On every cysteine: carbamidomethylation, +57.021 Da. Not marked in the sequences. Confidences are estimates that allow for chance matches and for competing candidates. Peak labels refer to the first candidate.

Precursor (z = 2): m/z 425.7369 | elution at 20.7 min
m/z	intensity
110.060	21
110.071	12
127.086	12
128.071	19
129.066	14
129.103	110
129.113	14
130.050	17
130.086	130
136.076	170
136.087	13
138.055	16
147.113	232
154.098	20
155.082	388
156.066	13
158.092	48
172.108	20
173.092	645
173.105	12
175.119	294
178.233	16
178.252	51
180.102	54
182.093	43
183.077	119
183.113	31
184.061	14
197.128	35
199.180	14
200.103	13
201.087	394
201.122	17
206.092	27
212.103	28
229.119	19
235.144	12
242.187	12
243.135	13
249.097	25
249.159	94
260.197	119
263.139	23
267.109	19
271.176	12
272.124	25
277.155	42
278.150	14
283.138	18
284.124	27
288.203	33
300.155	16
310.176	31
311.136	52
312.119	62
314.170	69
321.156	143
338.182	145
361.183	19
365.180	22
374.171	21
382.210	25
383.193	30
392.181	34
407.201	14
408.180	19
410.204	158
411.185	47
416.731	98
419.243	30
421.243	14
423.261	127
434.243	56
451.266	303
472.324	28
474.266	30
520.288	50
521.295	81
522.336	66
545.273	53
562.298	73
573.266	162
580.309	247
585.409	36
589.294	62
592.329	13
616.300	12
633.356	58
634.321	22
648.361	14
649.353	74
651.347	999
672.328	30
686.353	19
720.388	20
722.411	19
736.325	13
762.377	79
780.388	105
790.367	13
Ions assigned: 129.103 -> y1-H2O, 130.086 -> y1-NH3, 136.076 -> imm. Y, 147.113 -> y1, 172.108 -> a2, 182.093 -> b2-H2O, 183.077 -> b2-NH3, 200.103 -> b2, 242.187 -> y2-H2O, 260.197 -> y2, 300.155 -> internal-AEV, 311.136 -> b3-H2O, 312.119 -> b3-NH3, 374.171 -> internal-EVY-H2O, 392.181 -> internal-EVY, 410.204 -> b4-H2O, 411.185 -> b4-NH3, 416.731 -> parent-H2O^2, 423.261 -> y3, 573.266 -> b5-H2O, 633.356 -> y5-H2O, 686.353 -> b6-H2O, 722.411 -> y6
Putative IDs:
  QAEVYIK: confident
Mods: none; Formula: C39H63N9O12; Precursor error: -0.4 ppm; Share of listed intensity explained: 25%; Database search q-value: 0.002; Order taken from the database: E3-V4
Likely interfering peptide: AEAELYR [z=2] - 175.119 -> y1, 201.087 -> b2, 272.124 -> b3, 338.182 -> y2, 451.266 -> y3, 580.309 -> y4, 651.347 -> y5, 780.388 -> y6

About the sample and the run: Species of origin: Moorella thermoacetica ATCC 39073. The sample: strain: ATCC 39073. Proteolytic enzyme: trypsin. Setup: Orbitrap Fusion Lumos, HCD.